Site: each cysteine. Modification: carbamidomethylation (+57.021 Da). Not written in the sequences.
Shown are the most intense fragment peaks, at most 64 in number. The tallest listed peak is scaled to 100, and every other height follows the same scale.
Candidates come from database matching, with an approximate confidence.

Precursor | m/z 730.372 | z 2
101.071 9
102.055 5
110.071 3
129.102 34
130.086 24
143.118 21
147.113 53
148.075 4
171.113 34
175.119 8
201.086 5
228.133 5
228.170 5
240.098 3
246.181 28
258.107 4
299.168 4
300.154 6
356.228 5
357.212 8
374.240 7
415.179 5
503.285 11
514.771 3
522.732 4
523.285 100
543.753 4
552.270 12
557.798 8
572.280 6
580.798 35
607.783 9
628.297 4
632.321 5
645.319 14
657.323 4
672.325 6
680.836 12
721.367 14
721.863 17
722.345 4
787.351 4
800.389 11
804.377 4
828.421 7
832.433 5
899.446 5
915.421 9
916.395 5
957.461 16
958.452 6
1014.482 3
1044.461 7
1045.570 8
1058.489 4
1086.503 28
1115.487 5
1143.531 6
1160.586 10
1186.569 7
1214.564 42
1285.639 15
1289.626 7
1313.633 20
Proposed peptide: VAEDGRTVEEQVK
Est. probability: 0.99
Matched intensity: 85% | Backbone bonds with an ion: 10 of 12 | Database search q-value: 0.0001 | Protein match: 2-hydroxyglutaryl-CoA dehydratase, D-component (Moth_1418, Q2RIK8) | Residues: 331-343 | Order taken from the database: G5-R6, T7-V8
Fragment assignments: immonium Q (101.071), immonium E (102.055), y1-H2O (129.102), y1-NH3 (130.086), a2 (143.118), y1 (147.113), b2 (171.113), int AE (201.086), int QV (228.133), y2-H2O (228.170), int EQ-H2O (240.098), y2 (246.181), int EQ (258.107), b3 (300.154), y3-H2O (356.228), y3-NH3 (357.212), y3 (374.240), b4 (415.179), y4 (503.285), y9-NH3++ (514.771), y9++ (523.285), b10++ (543.753), y10-NH3++ (572.280), y10++ (580.798), b11++ (607.783), b6 (628.297), y5 (632.321), y11++ (645.319), b12++ (657.323), y12-NH3++ (672.325), y12++ (680.836), parent-H2O++ (721.367), parent-NH3++ (721.863), b8 (828.421), y7 (832.433), b9 (957.461), y9 (1045.570), b10 (1086.503), y10 (1160.586), a11 (1186.569), b11 (1214.564), a12 (1285.639), y11 (1289.626), b12 (1313.633)

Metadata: In terms of species, the sample is from Moorella thermoacetica ATCC 39073. The study asks how sporulation temperature affects the structure and protein composition of Moorella thermoacetica spores. Spores were produced at the optimal (55 °C) or low-limit (45 °C) temperature, and total spore protein extracts were compared by label-free shotgun proteomics on three biological replicates per temperature. Sample conditions: strain: ATCC 39073; material: spores; treatment: sporulation at 55 °C; medium: meat liver agar; extract: total spore protein extract. The protease here was trypsin. Run on Exactive Plus, fragmented with HCD.